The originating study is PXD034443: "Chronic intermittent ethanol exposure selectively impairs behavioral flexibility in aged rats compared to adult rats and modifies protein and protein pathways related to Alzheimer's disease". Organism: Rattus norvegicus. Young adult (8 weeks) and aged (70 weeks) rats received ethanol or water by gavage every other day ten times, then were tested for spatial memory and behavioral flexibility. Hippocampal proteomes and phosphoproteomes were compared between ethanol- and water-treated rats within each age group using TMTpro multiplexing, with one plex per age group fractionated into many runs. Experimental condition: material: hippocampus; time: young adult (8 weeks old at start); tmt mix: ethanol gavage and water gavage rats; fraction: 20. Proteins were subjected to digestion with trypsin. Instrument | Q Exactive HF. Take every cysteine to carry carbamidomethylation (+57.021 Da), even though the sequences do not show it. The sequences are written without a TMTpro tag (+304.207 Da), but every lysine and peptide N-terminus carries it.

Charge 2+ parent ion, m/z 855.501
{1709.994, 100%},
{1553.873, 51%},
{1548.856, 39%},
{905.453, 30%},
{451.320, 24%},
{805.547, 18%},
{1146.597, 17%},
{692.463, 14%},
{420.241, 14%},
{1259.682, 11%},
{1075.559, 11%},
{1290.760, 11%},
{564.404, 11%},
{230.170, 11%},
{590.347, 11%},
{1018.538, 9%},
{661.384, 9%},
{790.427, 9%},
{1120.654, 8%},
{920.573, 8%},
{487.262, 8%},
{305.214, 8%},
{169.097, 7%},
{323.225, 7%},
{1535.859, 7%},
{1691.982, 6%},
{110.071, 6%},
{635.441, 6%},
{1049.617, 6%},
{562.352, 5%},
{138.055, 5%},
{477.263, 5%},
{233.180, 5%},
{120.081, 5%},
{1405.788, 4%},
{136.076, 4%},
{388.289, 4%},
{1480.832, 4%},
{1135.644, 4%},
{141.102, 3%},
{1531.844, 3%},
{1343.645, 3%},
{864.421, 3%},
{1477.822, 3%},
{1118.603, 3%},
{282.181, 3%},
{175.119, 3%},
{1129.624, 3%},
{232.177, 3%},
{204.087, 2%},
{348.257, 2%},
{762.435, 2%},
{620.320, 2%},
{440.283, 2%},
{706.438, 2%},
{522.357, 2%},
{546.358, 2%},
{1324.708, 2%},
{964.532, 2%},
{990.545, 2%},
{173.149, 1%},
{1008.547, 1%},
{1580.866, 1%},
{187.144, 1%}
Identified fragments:
451.320,y1
564.404,y2
635.441,y3
692.463,y4
805.547,y5
920.573,y6
1049.617,y7
1120.654,y8
1290.760,y10
420.241,b1
477.263,b2
590.347,b3
661.384,b4
790.427,b5
905.453,b6
1018.538,b7
1075.559,b8
1146.597,b9
1259.682,b10
562.352,a3
762.435,a5
990.545,a7
1118.603,a9
1709.994,precursor
305.214,cleaved tag
Shortlist:
1. DGLAEDLGALK	99%
Bond coverage: 10 of 10
Order taken from the database: none